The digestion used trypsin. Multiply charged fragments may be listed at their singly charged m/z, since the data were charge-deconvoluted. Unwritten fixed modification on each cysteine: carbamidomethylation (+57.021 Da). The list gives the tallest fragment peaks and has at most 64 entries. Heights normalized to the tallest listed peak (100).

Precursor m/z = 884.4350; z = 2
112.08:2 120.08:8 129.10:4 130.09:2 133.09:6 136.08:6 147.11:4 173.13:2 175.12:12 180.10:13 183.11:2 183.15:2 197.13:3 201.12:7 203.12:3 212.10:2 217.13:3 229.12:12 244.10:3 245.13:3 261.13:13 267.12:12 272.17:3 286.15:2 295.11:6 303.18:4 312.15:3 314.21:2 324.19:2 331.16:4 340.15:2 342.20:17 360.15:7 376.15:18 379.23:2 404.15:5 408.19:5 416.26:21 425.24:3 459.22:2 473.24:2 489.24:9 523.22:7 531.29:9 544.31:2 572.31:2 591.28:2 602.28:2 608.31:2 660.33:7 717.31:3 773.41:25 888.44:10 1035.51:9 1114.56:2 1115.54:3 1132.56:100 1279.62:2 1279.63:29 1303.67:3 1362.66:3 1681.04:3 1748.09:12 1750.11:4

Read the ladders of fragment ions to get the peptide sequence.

Precursor record: m/z 884.4350 | charge 2+ | neutral mass 1766.855 Da.

The y series is read from the C-terminus and starts from water plus a proton (19.018):
y1 175.12: +156.10 = R
y2 303.18: +128.06 = Q
y3 416.26: +113.08 = L/I
y4 531.29: +115.03 = D
y5 660.33: +129.04 = E
y6 773.41: +113.08 = L/I
y7 888.44: +115.03 = D
y8 1035.51: +147.07 = F
y9 1132.56: +97.05 = P
y10 1279.63: +147.07 = F
Spacing between the final y ion and MH+: 488.23 = a gap, left open

b series | from N-terminus | start H+ (1.007):
b2 229.12: +228.11 = possibly D + L/I, or E + V, or M + P
b3 342.20: +113.08 = L/I
b4 489.24: +147.04 = M(+15.99)

Putting the steps together: (228.11 Da)LM[Oxidation]FPFDLEDLQR. This is not a full sequence. L is written for L/I.

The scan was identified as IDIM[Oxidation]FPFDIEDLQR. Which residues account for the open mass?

228.11 Da is ID, whose residues add up to 228.111.
Total: 1766.855 Da calculated, 1766.855 Da from the precursor.

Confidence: 0.99
Identified fragments:
m/z 120.08: F immonium
m/z 175.12: y1
m/z 201.12: a2
m/z 217.13: internal-FP-CO
m/z 229.12: b2
m/z 245.13: internal-FP
m/z 261.13: internal-IM[Oxidation]
m/z 267.12: internal-M[Oxidation]F-CO
m/z 286.15: y2-NH3
m/z 295.11: internal-M[Oxidation]F
m/z 303.18: y2
m/z 314.21: a3
m/z 324.19: b3-H2O
m/z 342.20: b3
m/z 360.15: internal-PFD
m/z 376.15: internal-DIM[Oxidation]
m/z 408.19: internal-IM[Oxidation]F
m/z 416.26: y3
m/z 425.24: b4-CH4SO
m/z 473.24: internal-PFDI
m/z 489.24: b4
m/z 523.22: internal-DIM[Oxidation]F
m/z 531.29: y4
m/z 572.31: b5-CH4SO
m/z 602.28: internal-PFDIE
m/z 660.33: y5
m/z 717.31: internal-PFDIED
m/z 773.41: y6
m/z 888.44: y7
m/z 1035.51: y8
m/z 1114.56: y9-H2O
m/z 1115.54: y9-NH3
m/z 1132.56: y9
m/z 1279.63: y10
m/z 1362.66: y11-CH4SO